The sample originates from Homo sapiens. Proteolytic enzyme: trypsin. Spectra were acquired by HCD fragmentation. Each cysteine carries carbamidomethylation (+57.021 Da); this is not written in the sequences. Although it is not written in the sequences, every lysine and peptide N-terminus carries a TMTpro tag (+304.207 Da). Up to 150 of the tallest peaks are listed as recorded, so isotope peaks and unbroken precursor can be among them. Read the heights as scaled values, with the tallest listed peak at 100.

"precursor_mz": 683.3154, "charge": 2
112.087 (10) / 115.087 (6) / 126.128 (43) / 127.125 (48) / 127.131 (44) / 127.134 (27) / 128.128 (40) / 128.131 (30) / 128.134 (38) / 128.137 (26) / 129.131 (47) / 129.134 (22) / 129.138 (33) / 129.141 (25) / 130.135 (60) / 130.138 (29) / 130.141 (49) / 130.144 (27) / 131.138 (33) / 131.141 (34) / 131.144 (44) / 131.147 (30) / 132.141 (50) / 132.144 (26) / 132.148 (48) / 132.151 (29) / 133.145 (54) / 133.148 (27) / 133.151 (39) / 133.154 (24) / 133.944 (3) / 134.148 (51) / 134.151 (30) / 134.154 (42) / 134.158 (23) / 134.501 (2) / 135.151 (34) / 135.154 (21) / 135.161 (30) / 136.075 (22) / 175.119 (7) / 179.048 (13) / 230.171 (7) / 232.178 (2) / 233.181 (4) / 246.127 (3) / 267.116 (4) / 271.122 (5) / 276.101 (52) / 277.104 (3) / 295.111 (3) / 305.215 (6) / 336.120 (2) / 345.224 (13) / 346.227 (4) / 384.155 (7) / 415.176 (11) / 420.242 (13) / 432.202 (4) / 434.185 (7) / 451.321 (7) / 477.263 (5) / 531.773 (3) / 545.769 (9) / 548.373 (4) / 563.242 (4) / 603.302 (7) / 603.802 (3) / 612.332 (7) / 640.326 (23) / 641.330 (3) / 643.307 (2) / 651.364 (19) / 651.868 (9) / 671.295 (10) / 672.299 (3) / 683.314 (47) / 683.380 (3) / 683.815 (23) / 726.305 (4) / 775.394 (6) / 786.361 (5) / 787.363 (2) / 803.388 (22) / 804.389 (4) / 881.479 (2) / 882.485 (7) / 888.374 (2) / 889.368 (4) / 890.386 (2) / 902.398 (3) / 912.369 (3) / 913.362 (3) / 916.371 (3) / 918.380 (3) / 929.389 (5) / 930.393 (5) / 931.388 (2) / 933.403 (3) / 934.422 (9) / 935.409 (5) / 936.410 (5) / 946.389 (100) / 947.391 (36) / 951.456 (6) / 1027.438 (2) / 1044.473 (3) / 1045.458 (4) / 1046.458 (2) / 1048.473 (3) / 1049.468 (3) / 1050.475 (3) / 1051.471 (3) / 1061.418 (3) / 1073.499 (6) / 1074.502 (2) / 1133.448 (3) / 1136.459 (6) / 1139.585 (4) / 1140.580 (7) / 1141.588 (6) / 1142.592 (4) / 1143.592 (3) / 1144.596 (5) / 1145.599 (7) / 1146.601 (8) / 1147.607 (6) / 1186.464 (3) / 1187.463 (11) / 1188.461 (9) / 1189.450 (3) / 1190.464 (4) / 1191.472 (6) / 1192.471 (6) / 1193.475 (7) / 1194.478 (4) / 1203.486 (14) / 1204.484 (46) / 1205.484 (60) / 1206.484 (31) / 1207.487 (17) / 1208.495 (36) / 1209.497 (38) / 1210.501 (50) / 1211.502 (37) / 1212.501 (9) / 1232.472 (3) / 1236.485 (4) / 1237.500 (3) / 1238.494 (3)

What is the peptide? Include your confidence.
DGYYMRPC
Confidence: very high

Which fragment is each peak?
y1 179.05; y2 276.10; y3 432.20; y4 563.24; y5 726.31; y6 889.37; y7 946.39; b1 420.24; b2 477.26; b3 640.33; b4 803.39; b5 934.42; b6++ 545.77; y3-NH3 415.18; b6-NH3 1073.50; a3 612.33; a4 775.39; parent++ 683.31; int. GYY 384.16; imm(R-NH3) 112.09; imm(Y) 136.08; tag ion 305.22; reporter 126.13; reporter 127.13; reporter 127.13; reporter 127.13; reporter 128.13; reporter 128.13; reporter 128.13; reporter 128.14; reporter 129.13; reporter 129.13; reporter 129.14; reporter 129.14; reporter 130.14; reporter 130.14; reporter 130.14; reporter 130.14; reporter 131.14; reporter 131.14; reporter 131.14; reporter 131.15; reporter 132.14; reporter 132.14; reporter 132.15; reporter 132.15; reporter 133.15; reporter 133.15; reporter 133.15; reporter 133.15; reporter 134.15; reporter 134.15; reporter 134.15; reporter 134.16; reporter 135.15; reporter 135.15; reporter 135.16; y2 13C 277.10; b3 13C 641.33; parent++ 13C 683.82; b4 13C 804.39; y7 13C 947.39; b6-NH3 13C 1074.50

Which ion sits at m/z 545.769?
What appears at m/z 545.769 is b6++, namely the first 6 residues (DGYYMR), charge 2+.